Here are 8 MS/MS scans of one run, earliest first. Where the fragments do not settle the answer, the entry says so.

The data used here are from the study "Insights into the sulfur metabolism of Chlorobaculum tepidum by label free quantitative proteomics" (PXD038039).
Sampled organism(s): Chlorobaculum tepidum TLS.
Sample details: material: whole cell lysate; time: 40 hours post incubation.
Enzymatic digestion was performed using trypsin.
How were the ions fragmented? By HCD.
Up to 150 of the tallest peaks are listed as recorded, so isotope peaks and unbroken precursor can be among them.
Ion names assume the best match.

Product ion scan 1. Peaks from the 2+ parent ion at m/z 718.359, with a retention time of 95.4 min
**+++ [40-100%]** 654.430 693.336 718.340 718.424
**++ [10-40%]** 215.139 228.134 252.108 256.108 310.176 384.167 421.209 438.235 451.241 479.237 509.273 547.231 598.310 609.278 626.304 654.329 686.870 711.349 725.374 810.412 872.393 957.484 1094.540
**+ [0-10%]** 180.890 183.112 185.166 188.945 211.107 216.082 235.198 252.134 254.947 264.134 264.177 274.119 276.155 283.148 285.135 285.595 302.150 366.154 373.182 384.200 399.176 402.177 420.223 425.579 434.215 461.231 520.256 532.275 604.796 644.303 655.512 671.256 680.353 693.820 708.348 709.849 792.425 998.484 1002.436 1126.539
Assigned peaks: 310.176: y2, 438.235: y3, 509.273: y4, 711.349: y5, 810.412: y6, 957.484: y7, 1094.540: y8, 604.796: y9^2, 228.134: b2, 479.237: b4, 626.304: b5, 725.374: b6, 998.484: b8, 1126.539: b9, 420.223: y3-H2O, 421.209: y3-NH3, 211.107: b2-NH3, 609.278: b5-NH3, 708.348: b6-NH3, 451.241: a4, 598.310: a5, 709.849: p-NH3^2, 366.154: int. NNH, 384.200: int. HFV, 399.176: int. NHF, 402.177: int. W[+15.9949]AQ, 520.256: int. FVW[+15.9949]A
Candidates, best first:
1) LNNHFVW[+15.9949]AQYK (prob. 90%)
Elemental formula: C68H94N18O17; Residues the ladder does not order: L1-N2, Y10-K11

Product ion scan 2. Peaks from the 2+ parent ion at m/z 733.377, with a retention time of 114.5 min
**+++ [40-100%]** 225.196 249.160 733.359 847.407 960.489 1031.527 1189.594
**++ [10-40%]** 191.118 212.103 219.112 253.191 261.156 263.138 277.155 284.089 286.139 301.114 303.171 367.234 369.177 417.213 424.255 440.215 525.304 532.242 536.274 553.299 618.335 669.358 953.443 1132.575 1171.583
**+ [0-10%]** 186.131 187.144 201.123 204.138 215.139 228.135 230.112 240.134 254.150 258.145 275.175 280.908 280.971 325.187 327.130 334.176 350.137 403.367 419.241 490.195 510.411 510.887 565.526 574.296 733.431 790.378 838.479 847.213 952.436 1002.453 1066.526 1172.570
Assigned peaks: 263.138: y2, 419.241: y3, 618.335: y5, 847.407: y7, 960.489: y8, 1031.527: y9, 1132.575: y10, 1189.594: y11, 277.155: b2, 334.176: b3, 1171.583: y11-H2O, 1172.570: y11-NH3, 417.213: b4-H2O, 249.160: a2, 212.103: int. GTA-H2O, 228.135: int. LN, 230.112: int. GTA, 301.114: int. NDA
Candidates, best first:
1) YLGTALNDAQRPF (prob. 99%)
Elemental formula: C66H100N18O20; Cleavage: one end was not made by the enzyme; Residues the ladder does not order: Y1-L2, N7-D8, A9-Q10, P12-F13

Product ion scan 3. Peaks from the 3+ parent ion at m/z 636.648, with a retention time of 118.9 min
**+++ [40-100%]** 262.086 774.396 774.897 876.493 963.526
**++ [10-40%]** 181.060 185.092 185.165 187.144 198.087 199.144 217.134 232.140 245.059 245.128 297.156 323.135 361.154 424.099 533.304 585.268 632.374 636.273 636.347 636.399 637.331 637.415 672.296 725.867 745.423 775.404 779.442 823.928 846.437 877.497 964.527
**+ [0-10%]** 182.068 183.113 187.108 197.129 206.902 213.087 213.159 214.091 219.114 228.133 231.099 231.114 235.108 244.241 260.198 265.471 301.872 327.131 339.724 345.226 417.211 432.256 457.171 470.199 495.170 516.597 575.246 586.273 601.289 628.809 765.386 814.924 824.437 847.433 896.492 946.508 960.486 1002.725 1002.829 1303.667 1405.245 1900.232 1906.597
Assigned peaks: 345.226: y3, 432.256: y4, 533.304: y5, 632.374: y6, 779.442: y7, 876.493: y8, 963.526: y9, 1303.667: y12, 725.867: y13^2, 774.396: y14^2, 516.597: y14^3, 823.928: y15^2, 262.086: b2, 361.154: b3, 765.386: y14-H2O^2, 814.924: y15-H2O^2, 198.087: b2-CH4SO, 245.059: b2-NH3, 297.156: b3-CH4SO, 185.092: int. SP, 197.129: int. VP, 217.134: int. PF-CO, 245.128: int. PF, 457.171: int. PFD[-18.0106]D, 585.268: int. PFD[-18.0106]DK, 672.296: int. PFD[-18.0106]DKS, 586.273: int. PFD[-18.0106]DK+i, 774.897: y14^2+i, 775.404: y14^2+2i, 824.437: y15^2+i, 877.497: y8+i, 964.527: y9+i
Candidates, best first:
1) NM[+15.9949]VPFD[-18.0106]DKSPFVTSGIR (prob. 45%)
2) NM[+15.9949]VPFDD[-18.0106]KSPFVTSGIR (prob. 45%)
Positional isomers that this scan does not fully resolve.

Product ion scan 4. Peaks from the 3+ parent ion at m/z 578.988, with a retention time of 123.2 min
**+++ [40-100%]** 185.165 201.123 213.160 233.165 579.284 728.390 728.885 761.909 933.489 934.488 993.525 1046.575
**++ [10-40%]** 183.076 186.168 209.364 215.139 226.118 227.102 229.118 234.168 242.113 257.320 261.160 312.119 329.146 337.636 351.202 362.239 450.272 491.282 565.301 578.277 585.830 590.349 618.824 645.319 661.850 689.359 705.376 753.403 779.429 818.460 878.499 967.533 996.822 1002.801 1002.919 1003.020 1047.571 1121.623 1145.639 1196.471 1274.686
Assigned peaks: 362.239: y3, 491.282: y4, 590.349: y5, 705.376: y6, 818.460: y7, 933.489: y8, 1046.575: y9, 1145.639: y10, 1274.686: y11, 261.160: b2, 728.390: y13-H2O^2, 728.885: y13-NH3^2, 233.165: a2, 329.146: int. QAE, 234.168: a2+i, 934.488: y8+i, 1047.571: y9+i
Candidates, best first:
1) FIQAEVLDIDVESKK isolated at M+1 (prob. 90%)
Elemental formula: C78H128N18O26; Residues the ladder does not order: F1-I2, Q3-A4, S13-K15
Apparently also in the isolation window: IVSISNKDVTIDVGFK, charge 3, m/z 578.99; its peaks: 213.160: b2, 351.202: y3, 450.272: y4, 565.301: y5, 779.429: y7, 878.499: y8, 993.525: y9, 1121.623: y10

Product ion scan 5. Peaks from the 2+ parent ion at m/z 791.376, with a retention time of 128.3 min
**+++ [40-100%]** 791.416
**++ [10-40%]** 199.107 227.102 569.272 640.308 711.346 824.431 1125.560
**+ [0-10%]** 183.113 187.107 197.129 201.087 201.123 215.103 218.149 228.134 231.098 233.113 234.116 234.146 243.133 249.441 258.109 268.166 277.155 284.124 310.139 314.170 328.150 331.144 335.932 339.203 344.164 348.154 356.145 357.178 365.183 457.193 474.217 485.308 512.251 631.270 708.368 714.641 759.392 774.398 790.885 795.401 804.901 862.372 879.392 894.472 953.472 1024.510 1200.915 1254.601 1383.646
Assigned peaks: 365.183: y2, 512.251: y3, 569.272: y4, 640.308: y5, 711.346: y6, 824.431: y7, 953.472: y8, 1024.510: y9, 1125.560: y10, 1254.601: y11, 1383.646: y12, 199.107: b2, 328.150: b3, 457.193: b4, 348.154: y2-NH3, 310.139: b3-H2O, 201.087: int. AE, 227.102: int. PE, 231.098: int. ET, 243.133: int. EL, 314.170: int. AEL, 356.145: int. PEE
Candidates, best first:
1) TPEETAELAAGFW[+31.9898]K (prob. 90%)
Elemental formula: C71H104N16O25; Residues the ladder does not order: T1-P2, W13-K14

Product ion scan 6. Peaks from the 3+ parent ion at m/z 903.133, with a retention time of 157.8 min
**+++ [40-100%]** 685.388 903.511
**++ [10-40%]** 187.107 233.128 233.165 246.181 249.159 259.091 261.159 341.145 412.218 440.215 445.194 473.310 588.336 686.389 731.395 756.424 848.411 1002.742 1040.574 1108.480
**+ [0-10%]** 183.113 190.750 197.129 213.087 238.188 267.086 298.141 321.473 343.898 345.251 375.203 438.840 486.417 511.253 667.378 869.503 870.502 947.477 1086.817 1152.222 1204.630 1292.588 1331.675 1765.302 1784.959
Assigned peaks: 246.181: y2, 345.251: y3, 473.310: y5, 588.336: y6, 685.388: y7, 756.424: y8, 869.503: y9, 1040.574: y11, 187.107: b2, 445.194: b4, 1108.480: b11, 1292.588: b13, 298.141: b3-H2O, 213.087: int. PN[+0.9840], 259.091: int. EE, 341.145: int. APN[+0.9840]G, 440.215: int. PN[+0.9840]GAV, 686.389: y7+i, 870.502: y9+i
Candidates, best first:
1) SVEEPYSTTGGLAVLYGNLAPN[+0.9840]GAVVK (prob. 90%)
Elemental formula: C121H191N29O41; Residues the ladder does not order: S1-V2, P5-G11, L12-A13, V14-Y16, G17-N18, G23-A24, V26-K27

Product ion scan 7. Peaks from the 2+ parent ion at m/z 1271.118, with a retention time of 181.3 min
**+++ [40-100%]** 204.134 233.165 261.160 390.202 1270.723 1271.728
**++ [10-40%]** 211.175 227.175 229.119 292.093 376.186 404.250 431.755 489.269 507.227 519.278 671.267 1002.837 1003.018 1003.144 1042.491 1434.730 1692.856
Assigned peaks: 204.134: y2, 404.250: y4, 519.278: y5, 261.160: b2, 390.202: b3, 489.269: b4, 1434.730: y13-CH4SO, 233.165: a2, 229.119: int. EV, 376.186: int. FEV, 507.227: int. FEVM
Candidates, best first:
1) IFEVMVEGHWETVGM[+15.9949]LFDSLGK isolated at M+1 (prob. 80%)
2) IFEVMVEGHW[+15.9949]ETVGMLFDSLGK isolated at M+1 (prob. 5%)
Positional isomers that this scan does not fully resolve.

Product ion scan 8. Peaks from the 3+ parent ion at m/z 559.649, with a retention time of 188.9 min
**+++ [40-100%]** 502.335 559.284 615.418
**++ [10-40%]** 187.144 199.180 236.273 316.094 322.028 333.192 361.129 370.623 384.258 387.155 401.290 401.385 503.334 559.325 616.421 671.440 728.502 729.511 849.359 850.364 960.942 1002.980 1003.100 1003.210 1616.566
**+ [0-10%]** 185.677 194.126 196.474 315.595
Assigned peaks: 401.290: y3, 502.335: y4, 615.418: y5, 728.502: y6, 849.359: b8, 384.258: y3-NH3, 503.334: y4+i, 616.421: y5+i, 729.511: y6+i, 850.364: b8+i
Candidates, best first:
1) IGEEASFDVILTLLR isolated at M+1 (prob. 90%)
Elemental formula: C76H126N18O24; Residues the ladder does not order: I1-D8, L13-R15